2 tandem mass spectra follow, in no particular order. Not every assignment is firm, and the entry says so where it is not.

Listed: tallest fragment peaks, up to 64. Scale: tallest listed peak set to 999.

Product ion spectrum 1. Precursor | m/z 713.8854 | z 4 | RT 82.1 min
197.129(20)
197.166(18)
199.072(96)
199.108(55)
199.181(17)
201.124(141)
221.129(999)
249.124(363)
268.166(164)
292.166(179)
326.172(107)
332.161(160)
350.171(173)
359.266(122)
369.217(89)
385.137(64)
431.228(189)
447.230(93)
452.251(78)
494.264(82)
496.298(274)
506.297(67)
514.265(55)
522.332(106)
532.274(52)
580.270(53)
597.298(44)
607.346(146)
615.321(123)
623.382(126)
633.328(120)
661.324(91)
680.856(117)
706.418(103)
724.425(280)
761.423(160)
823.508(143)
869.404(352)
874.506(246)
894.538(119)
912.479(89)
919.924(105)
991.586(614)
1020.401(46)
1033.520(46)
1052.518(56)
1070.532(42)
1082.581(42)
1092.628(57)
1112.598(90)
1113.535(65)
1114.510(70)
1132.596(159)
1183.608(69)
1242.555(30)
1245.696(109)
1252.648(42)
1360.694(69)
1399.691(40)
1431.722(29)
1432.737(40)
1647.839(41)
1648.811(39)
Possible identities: {"TFTVTEKPEVIDASELTPAVTTYKLV": "99%"}
Mods: none | Mass error: +0.6 ppm | Matched intensity: 71% | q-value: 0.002 | Protein's organism: Streptococcus sp. | Precursor neutral mass: 2851.512 Da
Labelled peaks: internal TP at 199.108 | internal TV at 201.124 | a(2) at 221.129 | b(2) at 249.124 | internal PAV at 268.166 | internal YK at 292.166 | internal PEV at 326.172 | b(3)-H2O at 332.161 | b(3) at 350.171 | y(3) at 359.266 | internal TPAV at 369.217 | b(4)-H2O at 431.228 | internal TTYK at 494.264 | y(9)++ at 496.298 | internal TYKL at 506.297 | y(4) at 522.332 | b(5)-H2O at 532.274 | y(5) at 623.382 | internal PAVTTY at 633.328 | b(6)-H2O at 661.324 | b(12)++ at 680.856 | y(6)-H2O at 706.418 | y(6) at 724.425 | y(7) at 823.508 | y(8) at 894.538 | b(25)+++ at 912.479 | y(9) at 991.586 | b(9) at 1033.520 | y(10) at 1092.628 | b(10) at 1132.596 | b(11) at 1245.696 | b(12) at 1360.694 | b(13) at 1431.722 | b(13) isotope at 1432.737 | b(15) at 1647.839

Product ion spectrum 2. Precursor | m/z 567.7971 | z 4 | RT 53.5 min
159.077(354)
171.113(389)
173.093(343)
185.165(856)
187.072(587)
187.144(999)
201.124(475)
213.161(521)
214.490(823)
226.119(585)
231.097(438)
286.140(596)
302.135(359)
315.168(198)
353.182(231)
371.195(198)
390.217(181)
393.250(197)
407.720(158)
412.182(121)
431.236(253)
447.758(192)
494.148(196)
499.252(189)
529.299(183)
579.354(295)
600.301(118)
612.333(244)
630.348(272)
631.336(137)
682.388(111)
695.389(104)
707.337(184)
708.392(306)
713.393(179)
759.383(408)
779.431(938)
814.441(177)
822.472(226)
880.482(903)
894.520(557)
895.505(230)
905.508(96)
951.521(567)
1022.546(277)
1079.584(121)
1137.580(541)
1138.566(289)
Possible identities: {"TLKGETTTEAVDAATAEK(cm)VFK": "75%"}
Precursor neutral mass: 2267.159 Da
Labelled peaks: a(2) at 187.144 | internal AVD at 286.140 | internal TEA at 302.135 | internal KGE at 315.168 | y(6)++ at 390.217 | y(3) at 393.250 | b(8)-H2O++ at 407.720 | b(5) at 529.299 | y(4) at 579.354 | b(6)-H2O at 612.333 | b(6) at 630.348 | y(5) at 708.392 | b(7)-H2O at 713.393 | y(6) at 779.431 | b(8)-H2O at 814.441 | y(7) at 880.482 | y(8) at 951.521 | y(9) at 1022.546 | y(10) at 1137.580

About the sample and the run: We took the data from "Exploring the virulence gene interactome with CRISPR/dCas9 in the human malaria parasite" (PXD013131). The sample was sourced from Plasmodium falciparum 3D7. The study identifies proteins associated with var virulence gene regulatory elements in Plasmodium falciparum by targeting a tagged, catalytically inactive Cas9 to var promoters or introns, cross-linking, and immunoprecipitating chromatin for label-free proteomics. A non-targeted dCas9 strain served as background control, with replicate immunoprecipitations per strain. Digest: trypsin. The instrument was Q Exactive HF-X, and the fragmentation method was HCD.